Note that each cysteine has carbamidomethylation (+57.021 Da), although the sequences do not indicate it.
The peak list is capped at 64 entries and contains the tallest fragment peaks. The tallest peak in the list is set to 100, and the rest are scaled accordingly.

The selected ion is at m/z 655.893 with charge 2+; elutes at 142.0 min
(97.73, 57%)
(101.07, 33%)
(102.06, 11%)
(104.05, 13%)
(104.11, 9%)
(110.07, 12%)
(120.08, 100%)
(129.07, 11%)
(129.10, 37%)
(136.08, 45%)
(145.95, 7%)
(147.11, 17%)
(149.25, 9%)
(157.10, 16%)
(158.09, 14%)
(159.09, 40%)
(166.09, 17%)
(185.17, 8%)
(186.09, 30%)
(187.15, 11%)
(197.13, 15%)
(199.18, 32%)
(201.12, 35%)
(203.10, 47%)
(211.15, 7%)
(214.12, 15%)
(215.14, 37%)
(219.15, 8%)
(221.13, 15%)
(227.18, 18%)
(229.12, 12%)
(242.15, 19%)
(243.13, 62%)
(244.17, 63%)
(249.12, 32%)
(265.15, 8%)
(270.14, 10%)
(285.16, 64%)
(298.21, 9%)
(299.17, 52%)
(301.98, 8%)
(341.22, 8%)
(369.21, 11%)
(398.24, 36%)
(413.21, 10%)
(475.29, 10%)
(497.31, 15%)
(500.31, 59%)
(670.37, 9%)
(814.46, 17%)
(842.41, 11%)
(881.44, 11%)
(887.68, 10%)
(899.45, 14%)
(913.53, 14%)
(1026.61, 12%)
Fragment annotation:
- y1, 147.11
- y2, 244.17
- y8, 814.46
- y9, 913.53
- y10, 1026.61
- b1, 157.10
- b2, 285.16
- b3, 398.24
- b4, 497.31
- a1, 129.10
- int(QLV), 341.22
- imm. Q, 101.07
Rank 1: [Carbamyl]-IQLVLDSGVVPK
Probability: 90%
PTMs: carbamylation on the N-terminus; Monoisotopic mass: 1309.7606 Da; Source protein: Importin subunit alpha (NEMVEDRAFT_v1g195115, A7T055); Protein's organism: Nematostella vectensis; Order not shown by the fragments: L5-V10

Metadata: Taxonomy: Nematostella vectensis. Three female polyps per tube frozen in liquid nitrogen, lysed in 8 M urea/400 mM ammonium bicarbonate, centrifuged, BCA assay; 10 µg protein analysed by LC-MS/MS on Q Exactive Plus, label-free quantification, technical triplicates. Conditions of this sample: material: whole polyps (3 females pooled); strain: North Carolina population; treatment: control (20 °C, normal conditions). The peptides result from digestion with trypsin. The spectra were recorded with HCD fragmentation.